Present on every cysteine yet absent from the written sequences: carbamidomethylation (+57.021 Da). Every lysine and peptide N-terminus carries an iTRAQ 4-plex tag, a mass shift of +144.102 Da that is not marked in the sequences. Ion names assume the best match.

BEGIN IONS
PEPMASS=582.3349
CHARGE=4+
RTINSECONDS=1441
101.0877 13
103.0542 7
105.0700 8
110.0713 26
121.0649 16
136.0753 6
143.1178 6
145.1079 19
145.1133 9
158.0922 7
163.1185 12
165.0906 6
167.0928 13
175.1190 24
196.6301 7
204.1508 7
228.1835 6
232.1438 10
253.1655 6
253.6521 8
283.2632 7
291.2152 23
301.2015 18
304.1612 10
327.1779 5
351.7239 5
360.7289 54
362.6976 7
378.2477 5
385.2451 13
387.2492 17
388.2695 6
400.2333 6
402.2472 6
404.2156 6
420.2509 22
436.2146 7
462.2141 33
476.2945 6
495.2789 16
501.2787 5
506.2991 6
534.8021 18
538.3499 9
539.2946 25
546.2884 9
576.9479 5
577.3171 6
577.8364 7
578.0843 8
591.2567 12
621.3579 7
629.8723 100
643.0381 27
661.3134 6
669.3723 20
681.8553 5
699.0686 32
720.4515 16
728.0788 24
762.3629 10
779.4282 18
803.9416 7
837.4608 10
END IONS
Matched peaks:
y_1 +R	175.1190
y_5	720.4515
y_5++	360.7289
y_8++ +PGD	495.2789
y_10++ +LR	629.8723
y_10+++	420.2509
y_13++ +PSD	779.4282
y_15+++ +PK	643.0381
y_17+++ +PA	699.0686
b_1 +S	232.1438
b_3 +PA	400.2333
b_5++ +PK	385.2451
b_8++ +PSD	534.8021
b_13++	803.9416
y_1-NH3	158.0922
y_5-H2O++	351.7239
y_10-NH3++	621.3579
a_2	301.2015
parent-H2O++++	577.8364
parent-NH3++++	578.0843
internal-PAPK	538.3499
internal-PKPSD	669.3723
tag ion	145.1079
Sequence: SPAPKPSDLRPGDVSSKR, 90%
Modified residues: only the fixed ones
Theoretical neutral mass: 2325.3130 Da
Neutral mass: 2325.310 Da
Stretches of unproven order: P2-A3, P4-K5, P6-D8, L9-R10, P11-D13, V14-K17

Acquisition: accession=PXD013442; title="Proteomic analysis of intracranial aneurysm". Biological source: Homo sapiens. The study examines the proteomic basis of intracranial aneurysm formation, rupture and subsequent cerebral vasospasm. Pooled brain vessel tissue and serum from three patient subgroups with intracranial aneurysm and a control group without cerebrovascular disorder were compared by iTRAQ labelling, with each run holding all four groups. Experimental condition: material: brain vessel tissue; groups in itraq mix: control and three intracranial aneurysm subgroups (pooled). Digestion protease: trypsin. Fragmentation was carried out by HCD, with LTQ Orbitrap as the instrument.